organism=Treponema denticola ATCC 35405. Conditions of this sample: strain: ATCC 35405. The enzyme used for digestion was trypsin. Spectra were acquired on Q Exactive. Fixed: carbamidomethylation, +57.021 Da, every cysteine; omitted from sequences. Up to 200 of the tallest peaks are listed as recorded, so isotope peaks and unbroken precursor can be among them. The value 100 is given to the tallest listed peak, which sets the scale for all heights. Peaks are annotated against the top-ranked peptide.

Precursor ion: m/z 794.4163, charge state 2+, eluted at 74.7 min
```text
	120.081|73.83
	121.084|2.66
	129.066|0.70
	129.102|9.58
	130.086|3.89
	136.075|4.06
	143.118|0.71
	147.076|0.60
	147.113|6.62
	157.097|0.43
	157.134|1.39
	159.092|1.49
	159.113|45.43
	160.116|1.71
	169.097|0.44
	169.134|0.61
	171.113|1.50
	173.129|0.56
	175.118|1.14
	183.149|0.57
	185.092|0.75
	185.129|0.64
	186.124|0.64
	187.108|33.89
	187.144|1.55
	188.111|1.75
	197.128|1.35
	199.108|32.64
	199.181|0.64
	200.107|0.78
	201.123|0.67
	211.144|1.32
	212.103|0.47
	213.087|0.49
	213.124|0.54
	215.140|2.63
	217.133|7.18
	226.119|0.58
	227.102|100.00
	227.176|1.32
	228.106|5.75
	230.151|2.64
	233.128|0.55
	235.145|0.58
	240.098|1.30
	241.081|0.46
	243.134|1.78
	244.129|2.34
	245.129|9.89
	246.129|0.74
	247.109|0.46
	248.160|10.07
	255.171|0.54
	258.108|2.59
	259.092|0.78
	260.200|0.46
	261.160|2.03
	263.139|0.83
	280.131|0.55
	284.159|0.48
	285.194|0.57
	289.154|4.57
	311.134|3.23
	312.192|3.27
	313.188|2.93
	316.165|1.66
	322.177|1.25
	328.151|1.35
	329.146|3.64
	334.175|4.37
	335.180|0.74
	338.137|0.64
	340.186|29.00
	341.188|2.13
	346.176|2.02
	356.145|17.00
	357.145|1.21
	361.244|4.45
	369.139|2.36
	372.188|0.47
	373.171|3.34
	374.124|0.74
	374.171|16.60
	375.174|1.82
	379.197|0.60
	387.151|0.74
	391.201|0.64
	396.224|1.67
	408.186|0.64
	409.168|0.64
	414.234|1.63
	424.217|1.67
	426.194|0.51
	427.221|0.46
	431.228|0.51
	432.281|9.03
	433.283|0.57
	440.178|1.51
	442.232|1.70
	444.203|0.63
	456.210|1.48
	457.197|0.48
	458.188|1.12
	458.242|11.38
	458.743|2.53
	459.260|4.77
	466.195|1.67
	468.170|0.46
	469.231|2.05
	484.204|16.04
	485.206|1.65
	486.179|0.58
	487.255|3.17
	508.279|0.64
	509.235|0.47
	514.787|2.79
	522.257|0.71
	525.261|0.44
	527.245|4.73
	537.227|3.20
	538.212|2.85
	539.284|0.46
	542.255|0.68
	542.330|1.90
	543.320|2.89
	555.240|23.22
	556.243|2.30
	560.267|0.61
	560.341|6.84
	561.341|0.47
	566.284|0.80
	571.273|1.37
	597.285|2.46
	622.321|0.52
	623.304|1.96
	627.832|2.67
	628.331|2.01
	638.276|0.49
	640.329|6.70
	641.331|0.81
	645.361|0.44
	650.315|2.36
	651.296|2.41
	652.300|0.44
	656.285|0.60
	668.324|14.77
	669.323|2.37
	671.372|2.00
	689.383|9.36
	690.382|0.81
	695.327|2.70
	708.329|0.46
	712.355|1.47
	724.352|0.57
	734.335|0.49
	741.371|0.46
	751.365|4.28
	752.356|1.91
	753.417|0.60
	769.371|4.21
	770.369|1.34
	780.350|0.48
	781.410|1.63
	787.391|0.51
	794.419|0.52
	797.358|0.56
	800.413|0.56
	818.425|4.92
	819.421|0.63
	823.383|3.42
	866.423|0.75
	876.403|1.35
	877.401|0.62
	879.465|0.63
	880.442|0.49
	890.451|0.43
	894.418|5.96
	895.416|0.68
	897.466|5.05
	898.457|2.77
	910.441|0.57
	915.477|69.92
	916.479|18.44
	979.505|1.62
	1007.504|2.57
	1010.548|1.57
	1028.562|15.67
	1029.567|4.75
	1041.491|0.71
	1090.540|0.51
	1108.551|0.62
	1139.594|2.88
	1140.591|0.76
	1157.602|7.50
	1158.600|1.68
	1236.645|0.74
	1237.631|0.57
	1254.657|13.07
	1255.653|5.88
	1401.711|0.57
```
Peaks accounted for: y1 +K = 147.113, y2 +T = 248.160, y3 +L = 361.244, y4 +A = 432.281, y5 +Q = 560.341, y6 +E = 689.383, y7 +E = 818.425, y8 +P = 915.477, y8(2+) = 458.242, y9 +L = 1028.562, y9(2+) = 514.787, y10 +E = 1157.602, y11 +P = 1254.657, y11(2+) = 627.832, b2 +SV = 187.108, b3 +F = 334.175, b4 +P = 431.228, b5 +E = 560.267, y1-H2O = 129.102, y1-NH3 = 130.086, y2-H2O = 230.151, y5-H2O = 542.330, y6-H2O = 671.372, y7-H2O = 800.413, y8-H2O = 897.466, y8-NH3 = 898.457, y9-H2O = 1010.548, y10-H2O = 1139.594, y11-H2O = 1236.645, y11-NH3 = 1237.631, b2-H2O = 169.097, b3-H2O = 316.165, b5-H2O = 542.255, a2 = 159.113, precursor(2+) = 794.419, internal AL-CO = 157.134, internal LP-CO = 183.149, internal AL = 185.129, internal LT-CO = 187.144, internal LT-H2O = 197.128, internal PE-CO = 199.108, internal LP = 211.144, internal LT = 215.140, internal FP-CO = 217.133, internal PE = 227.102, internal EQ-H2O = 240.098, internal EE-H2O = 241.081, internal EL = 243.134, internal FP = 245.129, internal EQ = 258.108, internal EE = 259.092, internal EQA-H2O = 311.134, internal QAL = 313.188, internal PEL-H2O = 322.177, internal EQA = 329.146, internal PEE-H2O = 338.137, internal PEL = 340.186, internal PEE = 356.145, internal EEQ-H2O = 369.139, internal FPE = 374.171, internal EEQ = 387.151, internal QALT = 414.234, internal EQAL = 442.232, internal EEQA = 458.188, internal ELPE = 469.231, internal PEEQ = 484.204, internal FPEL = 487.255, internal PEEQA = 555.240, internal PELPE = 566.284, internal PEEQAL = 668.324, internal PELPEE = 695.327, immonium F = 120.081, immonium F iso1 = 121.084, a2 iso1 = 160.116, b2 iso1 = 188.111, internal PE iso1 = 228.106, b3 iso1 = 335.180, internal PEL iso1 = 341.188, internal PEE iso1 = 357.145, internal FPE iso1 = 375.174, y4 iso1 = 433.283, y8(2+) iso1 = 458.743, internal PEEQ iso1 = 485.206, internal PEEQA iso1 = 556.243, y5 iso1 = 561.341, y11(2+) iso1 = 628.331, internal PEEQAL iso1 = 669.323, y6 iso1 = 690.382, y7 iso1 = 819.421, y8 iso1 = 916.479, y9 iso1 = 1029.567, y10-H2O iso1 = 1140.591, y10 iso1 = 1158.600, y11 iso1 = 1255.653
Possible sequences:
1. SVFPELPEEQALTK	0.99
Mods: none; Formula: C72H114N16O24; Calculated mass: 1586.8192 Da; Matched intensity: 84%; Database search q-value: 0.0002; From protein: Aminopeptidase (TDE_2337, Q73K83); Protein positions: 154-167; Species: Treponema denticola; Measured neutral mass: 1586.818 Da; Order not shown by the fragments: S1-V2